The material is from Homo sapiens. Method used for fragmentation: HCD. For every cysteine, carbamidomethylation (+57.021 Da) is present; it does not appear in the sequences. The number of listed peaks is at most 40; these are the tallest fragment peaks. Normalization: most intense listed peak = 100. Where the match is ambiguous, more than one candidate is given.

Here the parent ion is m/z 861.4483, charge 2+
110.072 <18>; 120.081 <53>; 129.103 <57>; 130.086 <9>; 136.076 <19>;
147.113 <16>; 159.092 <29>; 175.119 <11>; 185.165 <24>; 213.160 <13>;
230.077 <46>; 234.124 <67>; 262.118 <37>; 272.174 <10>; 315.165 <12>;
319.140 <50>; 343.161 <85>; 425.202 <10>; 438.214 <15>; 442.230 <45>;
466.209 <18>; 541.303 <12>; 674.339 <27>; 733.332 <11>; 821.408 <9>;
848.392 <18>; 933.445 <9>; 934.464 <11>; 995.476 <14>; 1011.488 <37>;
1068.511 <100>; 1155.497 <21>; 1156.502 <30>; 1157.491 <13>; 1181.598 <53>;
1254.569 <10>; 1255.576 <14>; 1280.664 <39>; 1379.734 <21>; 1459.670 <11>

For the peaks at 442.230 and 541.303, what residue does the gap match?
Gap 99.073: valine (V), residue mass 99.068.

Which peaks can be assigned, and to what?
175.12 [y1 +R] | 1011.49 [y8] | 1068.51 [y9 +G] | 1181.60 [y10 +L] | 1280.66 [y11 +V] | 1379.73 [y12 +V] | 230.08 [b2 +ND] | 343.16 [b3 +I] | 442.23 [b4 +V] | 541.30 [b5 +V] | 425.20 [b4-NH3] | 315.17 [a3] | 185.17 [int(IV-CO)] | 213.16 [int(IV)] | 120.08 [imm. F] | 136.08 [imm. Y]

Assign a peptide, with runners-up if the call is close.
1. NDIVVLGPEQFYATR (confidence 0.99)

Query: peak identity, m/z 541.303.
The peak at m/z 541.303 belongs to b5, i.e. the first 5 residues (NDIVV), charge 1+.